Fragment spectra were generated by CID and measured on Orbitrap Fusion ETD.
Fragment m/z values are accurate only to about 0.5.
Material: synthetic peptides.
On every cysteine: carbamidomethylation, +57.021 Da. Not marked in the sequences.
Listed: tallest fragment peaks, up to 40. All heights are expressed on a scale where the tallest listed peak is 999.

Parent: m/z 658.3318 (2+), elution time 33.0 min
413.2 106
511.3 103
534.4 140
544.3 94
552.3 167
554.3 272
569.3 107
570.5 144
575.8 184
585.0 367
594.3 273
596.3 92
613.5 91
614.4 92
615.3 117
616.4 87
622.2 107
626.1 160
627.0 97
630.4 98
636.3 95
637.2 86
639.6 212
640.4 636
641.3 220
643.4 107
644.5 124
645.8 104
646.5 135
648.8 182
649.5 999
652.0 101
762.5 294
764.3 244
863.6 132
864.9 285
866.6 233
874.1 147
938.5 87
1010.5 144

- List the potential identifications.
  LHLTSPITM(ox)GTE
Chance of being right: 99%

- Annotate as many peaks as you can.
  p-H2O(2+)	649.5
b11(2+)	585.0
b7	762.5
y5	554.3
y7	764.3
b5	552.3
b9	1010.5
b5-H2O or b10(2+)	534.4
b8	863.6

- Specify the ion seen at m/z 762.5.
  Peak at m/z 762.5, assigned b7: the first 7 residues (LHLTSPI), charge 1+.

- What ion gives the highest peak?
  The peak at m/z 649.5 belongs to p-H2O(2+), i.e. the whole peptide after loss of water.

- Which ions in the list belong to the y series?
  y5 and y7.